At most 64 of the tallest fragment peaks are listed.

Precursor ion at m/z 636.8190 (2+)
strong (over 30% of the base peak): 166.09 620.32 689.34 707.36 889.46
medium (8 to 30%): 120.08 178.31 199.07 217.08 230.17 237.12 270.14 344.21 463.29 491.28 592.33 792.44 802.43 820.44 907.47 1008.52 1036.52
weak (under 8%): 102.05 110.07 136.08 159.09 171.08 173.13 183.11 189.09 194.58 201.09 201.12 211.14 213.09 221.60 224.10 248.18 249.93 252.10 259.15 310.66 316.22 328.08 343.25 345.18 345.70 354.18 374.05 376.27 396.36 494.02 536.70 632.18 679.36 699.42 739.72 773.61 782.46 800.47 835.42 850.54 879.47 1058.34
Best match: [TMT6plex]-NFESLSEAF
Match confidence: 99%
Mass error: -0.2 ppm
Backbone bonds with an ion: 8 of 8
Organism: Mus musculus
Measured neutral mass: 1271.623 Da
Cleavage: one end was not made by the enzyme
Residues whose order the peaks leave open: none
Marked peaks:
imm. E: 102.05
imm. F: 120.08
y1: 166.09
internal SL-CO: 173.13
internal SL-H2O: 183.11
internal ES-CO: 189.09
internal ES-H2O: 199.07
internal EA: 201.09
internal SL: 201.12
internal ES: 217.08
cleaved tag: 230.17
y2: 237.12
a1: 316.22
b1: 344.21
a2: 463.29
b2: 491.28
a3: 592.33
b3: 620.32
a4: 679.36
b4-H2O: 689.34
b4: 707.36
a5: 792.44
b5-H2O: 802.43
b5: 820.44
a6: 879.47
b6-H2O: 889.46
b6: 907.47
a7: 1008.52
b7: 1036.52

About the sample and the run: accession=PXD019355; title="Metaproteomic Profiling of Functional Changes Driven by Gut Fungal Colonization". The sample was taken from Mus musculus. Sample conditions: material: jejunal tissue. Protease: trypsin. The measurements used Orbitrap Fusion Lumos as the mass spectrometer and HCD for fragmentation.